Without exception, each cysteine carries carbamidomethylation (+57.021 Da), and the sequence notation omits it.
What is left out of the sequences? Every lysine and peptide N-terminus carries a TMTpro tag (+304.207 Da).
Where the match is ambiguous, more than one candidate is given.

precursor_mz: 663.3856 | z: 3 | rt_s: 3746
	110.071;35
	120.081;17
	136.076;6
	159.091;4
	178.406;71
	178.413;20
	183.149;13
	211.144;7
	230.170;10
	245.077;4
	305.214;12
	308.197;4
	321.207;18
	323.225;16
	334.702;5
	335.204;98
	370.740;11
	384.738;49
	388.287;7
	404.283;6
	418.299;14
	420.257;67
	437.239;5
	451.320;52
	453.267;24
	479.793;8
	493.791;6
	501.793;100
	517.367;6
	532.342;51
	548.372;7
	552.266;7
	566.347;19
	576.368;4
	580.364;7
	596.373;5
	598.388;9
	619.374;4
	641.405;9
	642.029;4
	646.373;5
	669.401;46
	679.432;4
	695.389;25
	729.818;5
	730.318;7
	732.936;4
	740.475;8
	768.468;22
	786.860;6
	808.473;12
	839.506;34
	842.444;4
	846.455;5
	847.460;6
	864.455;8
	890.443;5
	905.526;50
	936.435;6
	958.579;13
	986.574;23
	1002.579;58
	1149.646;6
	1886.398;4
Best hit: LNHVAFPPLEDK
Confidence: very high
Modified residues: only the fixed ones | Formula: C80[13C]14H148N18[15N]4O24 | Error: -1.9 ppm | Explained intensity: 75% | Bonds covered: 11 of 11 | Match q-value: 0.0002 | Protein: Signal recognition particle subunit SRP68 (SRP68, Q9UHB9) | Termini: one end was not made by the enzyme
Interpreted peaks:
y1+: 451.320
y2+: 566.347
y3+: 695.389
y4+: 808.473
y5+: 905.526
y5++: 453.267
y6+: 1002.579
y6++: 501.793
y7+: 1149.646
b1+: 418.299
b2+: 532.342
b3+: 669.401
b3++: 335.204
b4+: 768.468
b4++: 384.738
b5+: 839.506
b5++: 420.257
b6+: 986.574
b6++: 493.791
a3+: 641.405
a4+: 740.475
a6+: 958.579
internal PL-CO: 183.149
internal PL: 211.144
internal ED: 245.077
internal PPL: 308.197
internal PPLE: 437.239
internal PPLED: 552.266
Imm-H: 110.071
Imm-F: 120.081
tag ion: 305.214

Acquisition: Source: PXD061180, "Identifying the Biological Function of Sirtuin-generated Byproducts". Species of origin: Homo sapiens. The sample: strain: HCT116; material: cell lysate; extract: soluble fraction after 48-58 °C heat gradient; multiplexed treatments: water control, O-acetyl-ADP-ribose, ADP-ribose, nicotinamide, NAD, AMP (1 mM each). The protease here was trypsin. The fragmentation method was HCD, and the measurements were made on Orbitrap Fusion Lumos.